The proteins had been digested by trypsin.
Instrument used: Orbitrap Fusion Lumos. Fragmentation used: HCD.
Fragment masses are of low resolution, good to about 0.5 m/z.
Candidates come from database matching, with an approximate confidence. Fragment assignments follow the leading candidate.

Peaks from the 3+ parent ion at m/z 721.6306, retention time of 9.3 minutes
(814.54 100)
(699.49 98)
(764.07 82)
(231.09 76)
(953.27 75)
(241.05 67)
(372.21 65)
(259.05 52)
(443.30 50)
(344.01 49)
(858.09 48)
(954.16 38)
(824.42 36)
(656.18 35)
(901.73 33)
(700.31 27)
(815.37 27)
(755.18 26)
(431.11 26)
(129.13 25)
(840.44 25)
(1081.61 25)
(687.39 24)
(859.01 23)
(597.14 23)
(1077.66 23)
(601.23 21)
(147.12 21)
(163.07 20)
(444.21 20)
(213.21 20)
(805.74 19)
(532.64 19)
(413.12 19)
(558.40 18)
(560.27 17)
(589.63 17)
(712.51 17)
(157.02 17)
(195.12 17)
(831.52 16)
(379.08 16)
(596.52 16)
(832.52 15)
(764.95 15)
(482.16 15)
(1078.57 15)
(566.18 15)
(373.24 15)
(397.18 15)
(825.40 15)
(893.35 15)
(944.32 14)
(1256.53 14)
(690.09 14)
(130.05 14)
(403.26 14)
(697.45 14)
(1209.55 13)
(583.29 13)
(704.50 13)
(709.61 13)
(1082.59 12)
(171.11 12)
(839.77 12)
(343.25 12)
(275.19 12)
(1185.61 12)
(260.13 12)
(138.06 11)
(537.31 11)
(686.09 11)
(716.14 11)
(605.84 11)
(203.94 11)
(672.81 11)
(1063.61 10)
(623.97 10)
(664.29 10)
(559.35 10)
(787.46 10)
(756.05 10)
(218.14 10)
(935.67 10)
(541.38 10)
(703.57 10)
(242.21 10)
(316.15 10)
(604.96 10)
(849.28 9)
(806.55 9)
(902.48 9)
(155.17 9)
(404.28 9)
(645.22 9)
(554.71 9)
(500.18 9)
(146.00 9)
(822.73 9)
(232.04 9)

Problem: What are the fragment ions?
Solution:
- 814.54: y15^2
- 699.49: y13^2
- 764.07: y14^2
- 231.09: a2
- 953.27: y9 or y18^2
- 241.05: b2-H2O
- 372.21: y4
- 259.05: b2
- 443.30: y5
- 344.01: b3-H2O or y7^2
- 858.09: y16^2
- 824.42: y8
- 656.18: y12^2
- 901.73: y17^2
- 431.11: b4-H2O
- 1081.61: y10
- 687.39: y7
- 147.12: y1
- 444.21: y5 iso1
- 558.40: y6
- 373.24: y4 iso1
- 825.40: y8 iso1
- 1209.55: y11
- 1082.59: y10 iso1
- 275.19: y3
- 218.14: y2

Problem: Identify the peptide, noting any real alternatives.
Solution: EECSSTESTQQEHEDAPGAK
P(correct): 0.99
Also possible: nothing close

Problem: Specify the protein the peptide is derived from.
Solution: Pleckstrin homology-like domain family B member 1 (Phldb1, Q6PDH0), residues 694 to 713.

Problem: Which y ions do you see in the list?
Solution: y1, y2, y3, y4, y5, y6, y7, y8, y10, y11, y12, y13, y14, y15, y16 and y17.

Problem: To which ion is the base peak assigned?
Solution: The peak at m/z 814.54 is assigned to y15^2, which represents the last 15 residues (TESTQQEHEDAPGAK), charge 2+.